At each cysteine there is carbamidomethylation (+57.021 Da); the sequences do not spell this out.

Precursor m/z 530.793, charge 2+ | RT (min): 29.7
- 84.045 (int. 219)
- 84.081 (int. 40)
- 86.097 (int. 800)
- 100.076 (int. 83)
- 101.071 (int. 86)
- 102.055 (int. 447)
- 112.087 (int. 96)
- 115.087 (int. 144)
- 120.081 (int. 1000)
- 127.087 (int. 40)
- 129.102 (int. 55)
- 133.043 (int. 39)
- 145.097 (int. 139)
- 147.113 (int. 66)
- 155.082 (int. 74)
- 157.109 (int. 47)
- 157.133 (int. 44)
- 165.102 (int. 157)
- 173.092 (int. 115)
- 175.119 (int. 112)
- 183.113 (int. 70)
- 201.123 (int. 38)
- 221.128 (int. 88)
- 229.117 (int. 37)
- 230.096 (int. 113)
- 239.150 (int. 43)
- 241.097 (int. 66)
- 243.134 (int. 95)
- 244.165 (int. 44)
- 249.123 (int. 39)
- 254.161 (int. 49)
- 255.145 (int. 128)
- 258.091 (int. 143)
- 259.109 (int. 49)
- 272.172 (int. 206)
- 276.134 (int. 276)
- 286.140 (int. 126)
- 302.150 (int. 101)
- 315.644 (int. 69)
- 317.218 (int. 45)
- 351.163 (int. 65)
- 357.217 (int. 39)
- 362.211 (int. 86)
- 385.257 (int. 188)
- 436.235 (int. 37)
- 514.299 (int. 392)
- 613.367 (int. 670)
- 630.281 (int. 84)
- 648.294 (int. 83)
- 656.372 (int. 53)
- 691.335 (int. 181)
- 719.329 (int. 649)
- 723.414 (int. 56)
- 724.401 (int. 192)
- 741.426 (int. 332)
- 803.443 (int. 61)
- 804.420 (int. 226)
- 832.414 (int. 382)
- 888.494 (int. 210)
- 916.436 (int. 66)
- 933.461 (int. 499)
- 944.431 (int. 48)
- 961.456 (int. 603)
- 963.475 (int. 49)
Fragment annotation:
m/z 84.05: immonium E-H2O
m/z 86.10: immonium L/I
m/z 101.07: immonium Q
m/z 102.06: immonium E
m/z 112.09: immonium R-NH3
m/z 120.08: immonium F
m/z 145.10: a2
m/z 155.08: b2-H2O
m/z 157.11: y1-H2O
m/z 173.09: b2
m/z 175.12: y1
m/z 201.12: internal VE-CO
m/z 221.13: internal TF-CO
m/z 229.12: internal VE
m/z 243.13: internal EL
m/z 249.12: internal TF
m/z 254.16: y2-H2O
m/z 255.15: y2-NH3
m/z 272.17: y2
m/z 276.13: internal FQ
m/z 302.15: b3-H2O
m/z 362.21: y6-H2O++
m/z 385.26: y3
m/z 436.24: y7-NH3++
m/z 514.30: y4
m/z 613.37: y5
m/z 723.41: y6-H2O
m/z 724.40: y6-NH3
m/z 741.43: y6
m/z 888.49: y7
Candidates:
  ATFQVELPR (prob. 99%)
PTMs: none
Calculated monoisotopic mass: 1059.5713 Da
Bonds covered: 7 of 8
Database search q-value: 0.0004
Precursor neutral mass: 1059.571 Da
Order taken from the database: A1-T2

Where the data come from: Organism of origin: Ursus arctos arctos. Plasma proteomics of wild subadult Scandinavian brown bears sampled during hibernation (winter) and in the active state (summer). Paired winter and summer samples from the same bears allow identification of proteins linked to hibernation physiology. Conditions of this sample: material: blood plasma (EDTA); extract: 50K MWCO filter permeate. Digested with trypsin. MS instrument: Q Exactive HF | fragmentation: HCD.